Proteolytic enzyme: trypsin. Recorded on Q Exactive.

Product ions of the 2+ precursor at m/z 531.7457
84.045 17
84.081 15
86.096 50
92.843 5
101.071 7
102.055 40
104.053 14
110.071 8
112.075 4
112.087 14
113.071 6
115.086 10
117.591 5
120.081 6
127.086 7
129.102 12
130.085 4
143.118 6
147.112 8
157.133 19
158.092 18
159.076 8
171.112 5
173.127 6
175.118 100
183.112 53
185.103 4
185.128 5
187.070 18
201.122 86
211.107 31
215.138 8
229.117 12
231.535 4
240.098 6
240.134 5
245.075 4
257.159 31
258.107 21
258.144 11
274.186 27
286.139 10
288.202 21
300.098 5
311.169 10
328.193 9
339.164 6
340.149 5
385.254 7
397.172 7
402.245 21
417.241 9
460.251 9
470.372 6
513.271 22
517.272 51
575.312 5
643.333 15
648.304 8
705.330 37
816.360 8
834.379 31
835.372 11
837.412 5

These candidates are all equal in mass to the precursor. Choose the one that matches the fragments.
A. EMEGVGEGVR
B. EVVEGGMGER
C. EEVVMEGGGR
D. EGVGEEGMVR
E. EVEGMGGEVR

Answer: E
b and y ions that find a matching peak: 4 for A, 4 for B, 2 for C, 4 for D and 8 for E.

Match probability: 0.99
Identified fragments:
m/z 84.045: imm(E-H2O)
m/z 102.055: a1
m/z 104.053: imm(M)
m/z 112.087: imm(R-NH3)
m/z 158.092: y1-NH3
m/z 159.076: int(EG-CO)
m/z 175.118: y1
m/z 187.070: int(EG)
m/z 201.122: a2
m/z 211.107: b2-H2O
m/z 229.117: b2
m/z 257.159: y2-NH3
m/z 274.186: y2
m/z 286.139: int(VEG)
m/z 340.149: b3-H2O
m/z 397.172: b4-H2O
m/z 460.251: y4
m/z 517.272: y5
m/z 648.304: y6
m/z 705.330: y7
m/z 816.360: y8-H2O
m/z 834.379: y8